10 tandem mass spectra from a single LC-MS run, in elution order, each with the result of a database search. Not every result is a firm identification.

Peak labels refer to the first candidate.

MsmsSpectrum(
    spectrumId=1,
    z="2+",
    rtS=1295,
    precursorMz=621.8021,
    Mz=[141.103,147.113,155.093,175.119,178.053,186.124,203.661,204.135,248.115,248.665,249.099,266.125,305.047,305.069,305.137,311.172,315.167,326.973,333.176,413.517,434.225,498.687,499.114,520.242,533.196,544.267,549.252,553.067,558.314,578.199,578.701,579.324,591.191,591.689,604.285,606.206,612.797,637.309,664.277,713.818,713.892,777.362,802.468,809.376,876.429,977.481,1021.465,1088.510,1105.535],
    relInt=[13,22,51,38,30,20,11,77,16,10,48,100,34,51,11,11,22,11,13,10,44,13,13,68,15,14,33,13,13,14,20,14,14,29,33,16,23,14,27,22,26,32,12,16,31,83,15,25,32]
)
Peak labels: 147.113: y1, 204.135: y2, 333.176: y3, 434.225: y4, 549.252: y5, 664.277: y6, 777.362: y7, 876.429: y8, 977.481: y9, 1105.535: y10, 266.125: b2, 579.324: b5, 809.376: b7, 520.242: b9^2, 186.124: y2-18, 315.167: y3-18, 1088.510: y10-17, 544.267: y10-18^2, 248.115: b2-18, 249.099: b2-17, 1021.465: b9-18, 612.797: precursor-18^2
Ranking:
1. HQTVLDN(+0.98)TEGK | confident
Calculated monoisotopic mass: 1241.5888 Da; Intensity explained: 58%; Bonds covered: 10 of 10

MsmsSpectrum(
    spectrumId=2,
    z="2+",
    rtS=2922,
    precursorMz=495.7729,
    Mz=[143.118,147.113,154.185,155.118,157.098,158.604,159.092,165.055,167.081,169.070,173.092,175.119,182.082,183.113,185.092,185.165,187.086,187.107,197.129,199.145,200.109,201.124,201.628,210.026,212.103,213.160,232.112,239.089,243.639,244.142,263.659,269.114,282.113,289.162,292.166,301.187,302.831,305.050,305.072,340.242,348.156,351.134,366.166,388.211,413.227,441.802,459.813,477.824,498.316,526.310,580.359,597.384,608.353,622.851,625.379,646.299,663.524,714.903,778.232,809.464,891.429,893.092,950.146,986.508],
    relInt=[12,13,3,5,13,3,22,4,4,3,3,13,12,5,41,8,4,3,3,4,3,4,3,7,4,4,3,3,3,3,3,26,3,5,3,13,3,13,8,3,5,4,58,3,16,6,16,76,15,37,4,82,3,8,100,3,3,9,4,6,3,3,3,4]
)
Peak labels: 182.082: y1, 269.114: y2, 366.166: y3, 413.227: b3, 526.310: b4, 263.659: b4^2, 625.379: b5, 809.464: b7, 348.156: y3-18, 608.353: b5-17, 498.316: a4, 597.384: a5
Ranking:
1. RQQLVPSY | confident
Calculated monoisotopic mass: 989.5294 Da; Intensity explained: 47%; Bonds covered: 5 of 7

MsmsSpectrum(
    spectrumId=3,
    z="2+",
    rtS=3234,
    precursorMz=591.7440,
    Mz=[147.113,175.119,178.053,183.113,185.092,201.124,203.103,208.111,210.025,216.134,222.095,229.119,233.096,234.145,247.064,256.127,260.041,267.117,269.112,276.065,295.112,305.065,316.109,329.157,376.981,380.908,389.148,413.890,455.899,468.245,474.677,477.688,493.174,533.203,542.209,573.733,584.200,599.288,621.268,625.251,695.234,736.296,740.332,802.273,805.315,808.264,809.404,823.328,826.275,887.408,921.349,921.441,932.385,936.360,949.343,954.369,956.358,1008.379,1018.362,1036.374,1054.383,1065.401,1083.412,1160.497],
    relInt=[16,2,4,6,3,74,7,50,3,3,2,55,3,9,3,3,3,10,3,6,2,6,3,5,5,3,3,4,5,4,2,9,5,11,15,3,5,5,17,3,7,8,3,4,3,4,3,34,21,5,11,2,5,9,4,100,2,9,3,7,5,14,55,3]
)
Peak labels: 147.113: y1, 234.145: y2, 468.245: y4, 599.288: y5, 736.296: y6, 823.328: y7, 954.369: y8, 477.688: y8^2, 1083.412: y9, 542.209: y9^2, 229.119: b2, 584.200: b5, 802.273: b7, 949.343: b8, 1036.374: b9, 216.134: y2-18, 805.315: y7-18, 936.360: y8-18, 1065.401: y9-18, 533.203: y9-18^2, 1018.362: b9-18, 201.124: a2, 921.349: a8, 1008.379: a9
Ranking:
1. VEMSDMSFSK with a sodium ion in place of a proton (+21.982 Da) (unlocalised) | fairly confident

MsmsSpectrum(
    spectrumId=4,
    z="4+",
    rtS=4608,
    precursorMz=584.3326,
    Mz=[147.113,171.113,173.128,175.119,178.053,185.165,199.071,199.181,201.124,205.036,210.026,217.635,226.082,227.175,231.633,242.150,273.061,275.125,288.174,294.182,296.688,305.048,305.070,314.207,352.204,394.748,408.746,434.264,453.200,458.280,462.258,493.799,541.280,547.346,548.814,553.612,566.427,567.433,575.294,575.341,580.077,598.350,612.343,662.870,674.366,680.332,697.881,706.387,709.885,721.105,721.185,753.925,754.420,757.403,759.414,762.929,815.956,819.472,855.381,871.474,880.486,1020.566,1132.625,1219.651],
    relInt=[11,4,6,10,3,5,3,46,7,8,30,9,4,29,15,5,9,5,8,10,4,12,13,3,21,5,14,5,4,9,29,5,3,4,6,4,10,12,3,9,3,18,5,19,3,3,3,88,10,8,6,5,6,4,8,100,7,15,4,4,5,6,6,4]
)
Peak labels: 147.113: y1, 294.182: y2, 1132.625: y9, 1219.651: y10, 674.366: y11^2, 709.885: y12^2, 759.414: y13^2, 815.956: y14^2, 462.258: b4, 231.633: b4^2, 575.341: b5, 288.174: b5^2, 352.204: b6^2, 408.746: b7^2, 458.280: b8^2, 493.799: b9^2, 1020.566: b18^2, 871.474: y15-17^2, 434.264: a4, 547.346: a5
Ranking:
1. RAPHIQLVAQSPWLRNTAFK via the M+1 peak | confident
Calculated monoisotopic mass: 2332.2917 Da; Intensity explained: 25%; Bonds covered: 10 of 19

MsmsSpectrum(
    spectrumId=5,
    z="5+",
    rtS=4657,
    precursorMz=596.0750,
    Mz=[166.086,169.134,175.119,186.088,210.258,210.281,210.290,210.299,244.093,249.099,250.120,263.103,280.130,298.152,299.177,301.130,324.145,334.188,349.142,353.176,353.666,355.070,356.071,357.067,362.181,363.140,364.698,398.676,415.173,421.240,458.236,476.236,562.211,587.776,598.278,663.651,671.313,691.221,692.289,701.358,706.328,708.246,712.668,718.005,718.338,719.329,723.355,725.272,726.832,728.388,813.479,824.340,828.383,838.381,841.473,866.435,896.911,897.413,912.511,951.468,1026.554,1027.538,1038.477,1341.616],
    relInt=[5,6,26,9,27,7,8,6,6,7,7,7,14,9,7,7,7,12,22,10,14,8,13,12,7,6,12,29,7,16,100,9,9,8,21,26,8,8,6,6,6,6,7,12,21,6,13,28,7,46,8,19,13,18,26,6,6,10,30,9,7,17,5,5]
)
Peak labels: 175.119: y1, 458.236: y4, 298.152: y5^2, 723.355: y6, 362.181: y6^2, 838.381: y7, 280.130: y7^3, 951.468: y8, 476.236: y8^2, 1341.616: y11, 671.313: y11^2, 828.383: y13^2, 896.911: y14^2, 598.278: y14^3, 663.651: y16^3, 718.005: y17^3, 415.173: b3, 562.211: b4, 725.272: b5, 363.140: b5^2, 824.340: b6, 706.328: y6-17, 353.176: y6-18^2, 353.666: y6-17^2, 726.832: y12-17^2, 708.246: b5-17, 250.120: a2, 244.093: int NE, 301.130: int YH, 324.145: int HW, 334.188: int PVH, 718.338: y17^3 iso1, 897.413: y14^2 iso1
Ranking:
1. NYHM(+15.99)YVYPVHWQFNELDQHPADR via the M+1 peak | confident
Calculated monoisotopic mass: 2974.3245 Da; Intensity explained: 55%; Bonds covered: 14 of 22

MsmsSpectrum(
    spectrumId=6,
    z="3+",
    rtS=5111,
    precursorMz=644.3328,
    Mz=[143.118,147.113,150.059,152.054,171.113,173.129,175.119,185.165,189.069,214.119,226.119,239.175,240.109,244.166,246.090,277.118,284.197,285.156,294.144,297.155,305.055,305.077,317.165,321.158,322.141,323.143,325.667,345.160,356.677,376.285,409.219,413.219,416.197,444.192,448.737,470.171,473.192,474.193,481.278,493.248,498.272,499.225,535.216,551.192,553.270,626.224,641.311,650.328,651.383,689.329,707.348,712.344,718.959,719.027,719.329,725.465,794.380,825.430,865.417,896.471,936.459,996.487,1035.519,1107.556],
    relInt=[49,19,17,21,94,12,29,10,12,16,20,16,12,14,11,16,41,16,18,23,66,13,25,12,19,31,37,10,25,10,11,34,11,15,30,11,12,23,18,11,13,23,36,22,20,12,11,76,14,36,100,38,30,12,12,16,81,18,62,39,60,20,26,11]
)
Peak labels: 175.119: y1, 409.219: y3, 553.270: y5, 650.328: y6, 325.667: y6^2, 707.348: y7, 794.380: y8, 865.417: y9, 936.459: y10, 1035.519: y11, 189.069: b2, 246.090: b3, 345.160: b4, 416.197: b5, 641.311: b7, 712.344: b8, 825.430: b9, 896.471: b10, 689.329: y7-18, 317.165: a4, 143.118: int VA-28, 171.113: int VA, 214.119: int GGV, 226.119: int PQ, 284.197: int LAV, 285.156: int GGVA, 297.155: int APQ, 322.141: int SSF, 481.278: int PQALA
Ranking:
1. MGGVAPQALAVAASGPGSSFR | confident
Calculated monoisotopic mass: 1929.9731 Da; Intensity explained: 60%; Bonds covered: 16 of 20

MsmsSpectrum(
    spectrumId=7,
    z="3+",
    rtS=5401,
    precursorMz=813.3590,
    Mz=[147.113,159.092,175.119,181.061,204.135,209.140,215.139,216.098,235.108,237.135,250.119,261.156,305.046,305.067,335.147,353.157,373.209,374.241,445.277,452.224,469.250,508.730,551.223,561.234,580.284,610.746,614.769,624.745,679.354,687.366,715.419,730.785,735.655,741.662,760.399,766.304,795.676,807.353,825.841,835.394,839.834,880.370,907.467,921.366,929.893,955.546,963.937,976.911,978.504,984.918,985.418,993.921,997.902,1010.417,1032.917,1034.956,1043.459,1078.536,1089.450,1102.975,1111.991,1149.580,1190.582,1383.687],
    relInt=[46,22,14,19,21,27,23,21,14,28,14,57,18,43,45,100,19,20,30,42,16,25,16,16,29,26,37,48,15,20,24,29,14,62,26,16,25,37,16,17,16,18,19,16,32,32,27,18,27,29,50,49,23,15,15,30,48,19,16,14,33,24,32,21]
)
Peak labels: 147.113: y1, 204.135: y2, 261.156: y3, 374.241: y4, 445.277: y5, 760.399: y7, 907.467: y8, 978.504: y9, 1190.582: y11, 929.893: y17^2, 993.921: y18^2, 1043.459: y19^2, 1111.991: y20^2, 741.662: y20^3, 216.098: b2, 353.157: b3, 452.224: b4, 580.284: b5, 679.354: b6, 624.745: b11^2, 730.785: b13^2, 766.304: b14^2, 839.834: b15^2, 1032.917: b18^2, 1089.450: b19^2, 984.918: y18-18^2, 985.418: y18-17^2, 1102.975: y20-18^2, 335.147: b3-18, 807.353: precursor-18^3, 209.140: int HV-28, 237.135: int HV, 159.092: imm W
Ranking:
1. SQHVQVEEGSEPDAFWEALGGK with a calcium ion in place of two protons (+37.947 Da) (unlocalised) | fairly confident

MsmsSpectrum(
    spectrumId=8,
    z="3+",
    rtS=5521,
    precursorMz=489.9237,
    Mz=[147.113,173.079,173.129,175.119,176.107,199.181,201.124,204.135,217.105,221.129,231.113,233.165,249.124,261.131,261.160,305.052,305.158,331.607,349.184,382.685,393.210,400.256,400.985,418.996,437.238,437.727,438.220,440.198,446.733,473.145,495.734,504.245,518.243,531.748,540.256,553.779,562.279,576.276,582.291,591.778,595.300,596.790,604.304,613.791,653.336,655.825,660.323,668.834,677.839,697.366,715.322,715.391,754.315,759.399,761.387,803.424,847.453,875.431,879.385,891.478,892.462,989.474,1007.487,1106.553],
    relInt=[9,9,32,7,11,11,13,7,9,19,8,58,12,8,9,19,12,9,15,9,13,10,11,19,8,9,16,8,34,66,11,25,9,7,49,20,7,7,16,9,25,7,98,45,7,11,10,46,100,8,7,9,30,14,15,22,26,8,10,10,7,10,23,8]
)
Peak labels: nothing assigned
Ranking: unassigned

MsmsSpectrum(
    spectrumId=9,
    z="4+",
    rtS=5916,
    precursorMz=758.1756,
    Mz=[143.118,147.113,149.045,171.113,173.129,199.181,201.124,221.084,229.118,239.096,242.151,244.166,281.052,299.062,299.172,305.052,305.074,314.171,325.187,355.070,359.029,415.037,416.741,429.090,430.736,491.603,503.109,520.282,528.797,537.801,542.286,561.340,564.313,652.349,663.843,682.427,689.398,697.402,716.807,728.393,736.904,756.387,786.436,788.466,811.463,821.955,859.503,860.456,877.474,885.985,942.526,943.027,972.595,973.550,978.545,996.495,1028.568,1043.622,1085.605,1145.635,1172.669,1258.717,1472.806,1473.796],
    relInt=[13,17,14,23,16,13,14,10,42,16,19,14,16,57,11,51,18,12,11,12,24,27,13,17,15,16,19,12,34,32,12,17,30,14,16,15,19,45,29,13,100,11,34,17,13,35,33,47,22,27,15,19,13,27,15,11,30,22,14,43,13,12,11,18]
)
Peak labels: 147.113: y1, 652.349: y5, 1472.806: y12, 736.904: y12^2, 491.603: y12^3, 786.436: y13^2, 821.955: y14^2, 885.985: y15^2, 942.526: y16^2, 1028.568: y18^2, 697.402: b6, 860.456: b7, 430.736: b7^2, 973.550: b8, 537.801: b9^2, 1145.635: b10, 1258.717: b11, 728.393: y12-17^2, 877.474: y15-17^2, 528.797: b9-18^2, 564.313: b10-18^2, 143.118: int AV-28, 171.113: int AV, 242.151: int LQ, 299.172: int QAV, 314.171: int ALE, 943.027: y16^2 iso1
Ranking:
1. RLALENYITALQAVPPRPHHVFNMLK via the M+1 peak | fairly confident
Calculated monoisotopic mass: 3027.6593 Da; Intensity explained: 51%; Bonds covered: 11 of 25

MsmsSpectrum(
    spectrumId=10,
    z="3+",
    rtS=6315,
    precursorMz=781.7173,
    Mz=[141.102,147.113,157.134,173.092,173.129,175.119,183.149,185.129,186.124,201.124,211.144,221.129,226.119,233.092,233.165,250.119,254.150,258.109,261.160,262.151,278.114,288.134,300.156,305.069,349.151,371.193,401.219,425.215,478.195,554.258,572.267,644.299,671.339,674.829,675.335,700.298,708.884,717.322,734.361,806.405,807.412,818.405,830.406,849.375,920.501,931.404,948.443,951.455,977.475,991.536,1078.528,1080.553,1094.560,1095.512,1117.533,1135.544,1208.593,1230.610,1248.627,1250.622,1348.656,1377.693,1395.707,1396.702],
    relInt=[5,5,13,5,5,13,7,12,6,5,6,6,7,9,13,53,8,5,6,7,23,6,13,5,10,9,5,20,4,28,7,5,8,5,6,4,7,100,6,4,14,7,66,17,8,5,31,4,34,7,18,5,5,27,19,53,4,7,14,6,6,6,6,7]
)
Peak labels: 175.119: y1, 262.151: y2, 425.215: y3, 554.258: y4, 717.322: y5, 830.406: y6, 977.475: y7, 1078.528: y8, 1135.544: y9, 1248.627: y10, 1395.707: y11, 278.114: b2, 349.151: b3, 478.195: b4, 849.375: b7, 948.443: b8, 1095.512: b9, 1208.593: b10, 700.298: y5-17, 1117.533: y9-18, 1230.610: y10-18, 1377.693: y11-18, 1348.656: b12-18, 674.829: b12-18^2, 951.455: b16-17^2, 250.119: a2, 233.165: int FL-28, 261.160: int FL, 675.335: b12-18^2 iso1, 1396.702: y11 iso1
Ranking:
1. NYAEAK(+57.02)DVFLGTFLYEYSR | leaning
2. NYAEAKD(+57.02)VFLGTFLYEYSR | doubtful

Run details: The analysed material came from Mus musculus. Experimental condition: material: cerebrospinal fluid. Proteolysis: trypsin. Spectra from Q Exactive HF, fragmentation method HCD.